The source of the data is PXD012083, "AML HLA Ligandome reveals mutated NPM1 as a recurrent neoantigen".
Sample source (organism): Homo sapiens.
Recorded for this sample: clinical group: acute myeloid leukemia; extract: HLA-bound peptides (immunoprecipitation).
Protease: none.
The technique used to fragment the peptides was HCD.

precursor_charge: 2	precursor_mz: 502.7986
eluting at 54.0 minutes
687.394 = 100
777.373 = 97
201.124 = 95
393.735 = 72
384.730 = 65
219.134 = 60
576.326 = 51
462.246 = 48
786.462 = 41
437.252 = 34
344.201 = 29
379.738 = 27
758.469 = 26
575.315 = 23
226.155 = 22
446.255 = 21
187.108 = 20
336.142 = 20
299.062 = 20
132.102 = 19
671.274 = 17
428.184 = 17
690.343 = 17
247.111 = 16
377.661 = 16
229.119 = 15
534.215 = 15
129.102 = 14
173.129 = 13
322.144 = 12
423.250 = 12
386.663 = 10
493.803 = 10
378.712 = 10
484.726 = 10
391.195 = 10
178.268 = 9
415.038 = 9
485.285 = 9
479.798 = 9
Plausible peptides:
- ARFSPKVSL	firm
Formula: C46H77N13O12
Neutral mass: 1003.583 Da
Stretches of unproven order: A1-S4, P5-K6
Annotation: 132.10 is y1; 187.11 is internal VS; 201.12 is y2-H2O; 219.13 is y2; 226.16 is internal PK; 344.20 is b6^2+; 384.73 is b7-H2O^2+; 393.74 is b7^2+; 437.25 is b8^2+; 462.25 is b4; 687.39 is b6; 758.47 is a7; 786.46 is b7